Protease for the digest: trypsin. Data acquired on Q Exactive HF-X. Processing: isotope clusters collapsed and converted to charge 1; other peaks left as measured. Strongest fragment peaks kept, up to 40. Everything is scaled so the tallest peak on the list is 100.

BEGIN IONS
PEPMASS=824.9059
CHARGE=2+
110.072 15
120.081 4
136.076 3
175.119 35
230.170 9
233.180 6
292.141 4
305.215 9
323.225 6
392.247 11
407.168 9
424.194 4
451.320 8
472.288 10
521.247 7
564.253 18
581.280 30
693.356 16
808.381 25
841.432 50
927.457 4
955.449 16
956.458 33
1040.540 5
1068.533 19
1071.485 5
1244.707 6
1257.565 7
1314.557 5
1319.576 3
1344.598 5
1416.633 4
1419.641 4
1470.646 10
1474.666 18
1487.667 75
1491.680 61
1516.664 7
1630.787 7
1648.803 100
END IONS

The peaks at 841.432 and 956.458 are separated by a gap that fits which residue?
Here the gap is 115.026, a match for aspartate (D) with its residue mass of 115.027.

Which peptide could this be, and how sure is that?
1. [+304.2071]-SWDDFIPGHDR	99%

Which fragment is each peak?
110.072 (immonium H); 120.081 (immonium F); 175.119 (y(1)); 292.141 (int(PGH)); 305.215 (tag ion); 392.247 (b(1)); 407.168 (int(PGHD)); 564.253 (y(5)-NH3); 581.280 (y(5)); 693.356 (b(3)); 808.381 (b(4)); 841.432 (y(7)); 927.457 (a(5)); 955.449 (b(5)); 956.458 (y(8)); 1040.540 (a(6)); 1068.533 (b(6)); 1071.485 (y(9)); 1257.565 (y(10)); 1648.803 (prec)

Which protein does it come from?
PRA1 family protein (ARL6IP5, A0A9F2WI14), residues 10 to 20.